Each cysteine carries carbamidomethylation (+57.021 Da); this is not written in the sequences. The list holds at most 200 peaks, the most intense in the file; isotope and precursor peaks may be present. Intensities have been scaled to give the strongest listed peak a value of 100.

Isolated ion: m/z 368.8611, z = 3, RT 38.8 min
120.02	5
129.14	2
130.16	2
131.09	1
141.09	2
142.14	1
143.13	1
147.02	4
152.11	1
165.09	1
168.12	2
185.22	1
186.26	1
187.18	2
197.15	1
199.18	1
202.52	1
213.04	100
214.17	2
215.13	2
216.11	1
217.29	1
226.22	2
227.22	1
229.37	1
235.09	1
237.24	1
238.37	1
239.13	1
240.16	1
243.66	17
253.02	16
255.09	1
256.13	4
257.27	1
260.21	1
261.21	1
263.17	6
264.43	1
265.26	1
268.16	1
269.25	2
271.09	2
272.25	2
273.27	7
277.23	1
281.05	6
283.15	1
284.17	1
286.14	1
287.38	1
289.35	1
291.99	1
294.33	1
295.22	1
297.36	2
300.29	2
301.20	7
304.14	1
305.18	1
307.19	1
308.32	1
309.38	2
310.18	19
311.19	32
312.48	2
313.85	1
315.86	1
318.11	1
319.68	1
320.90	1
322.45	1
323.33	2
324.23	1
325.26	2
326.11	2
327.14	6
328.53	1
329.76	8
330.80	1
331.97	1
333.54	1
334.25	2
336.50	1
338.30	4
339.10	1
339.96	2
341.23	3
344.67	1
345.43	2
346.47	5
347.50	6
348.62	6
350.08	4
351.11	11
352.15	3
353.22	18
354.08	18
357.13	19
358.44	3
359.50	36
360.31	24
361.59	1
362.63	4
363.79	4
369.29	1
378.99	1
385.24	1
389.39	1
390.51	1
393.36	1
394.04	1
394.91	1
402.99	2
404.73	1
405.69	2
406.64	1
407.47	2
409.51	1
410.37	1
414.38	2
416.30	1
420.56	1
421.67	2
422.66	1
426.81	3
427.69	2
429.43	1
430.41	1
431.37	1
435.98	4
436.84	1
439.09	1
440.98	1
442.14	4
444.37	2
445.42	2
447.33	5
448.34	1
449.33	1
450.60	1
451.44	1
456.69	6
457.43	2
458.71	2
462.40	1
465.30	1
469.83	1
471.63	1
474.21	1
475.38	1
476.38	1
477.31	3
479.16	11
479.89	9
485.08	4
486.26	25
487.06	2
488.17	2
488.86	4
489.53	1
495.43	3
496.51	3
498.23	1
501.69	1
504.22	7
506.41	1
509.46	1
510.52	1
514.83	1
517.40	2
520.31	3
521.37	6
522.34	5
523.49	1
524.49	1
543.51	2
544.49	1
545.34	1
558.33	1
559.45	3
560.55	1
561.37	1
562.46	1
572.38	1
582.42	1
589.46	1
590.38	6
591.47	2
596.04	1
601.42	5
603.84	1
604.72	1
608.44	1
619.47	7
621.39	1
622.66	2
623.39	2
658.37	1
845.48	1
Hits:
1. REAFDPEIK (confidence 0.95)
Modifications: none | Share of listed intensity explained: 17% | Bonds covered: 4 of 8 | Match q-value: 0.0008 | From protein: 3D-(3,5/4)-trihydroxycyclohexane-1,2-dione hydrolase (iolD, P42415) | Measured neutral mass: 1103.561 Da
Fragment ions:
Imm-F	120.02
y1	147.02
y4++ or b4-H2O++	243.66
b4++	253.02
b5++	310.18
b3	357.13
b8++	479.89
y4	486.26
b4	504.22

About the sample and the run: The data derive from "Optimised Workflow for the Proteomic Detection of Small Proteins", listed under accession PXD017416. The sample originates from Bacillus subtilis subsp. subtilis str. 168. Sample details: strain: 168 trp+; material: cells; extract: Lys-C digest; method: LTQ Orbitrap Elite, CID. The technique used to fragment the peptides was CID. The fragment scans are low resolution (about ±0.5 m/z).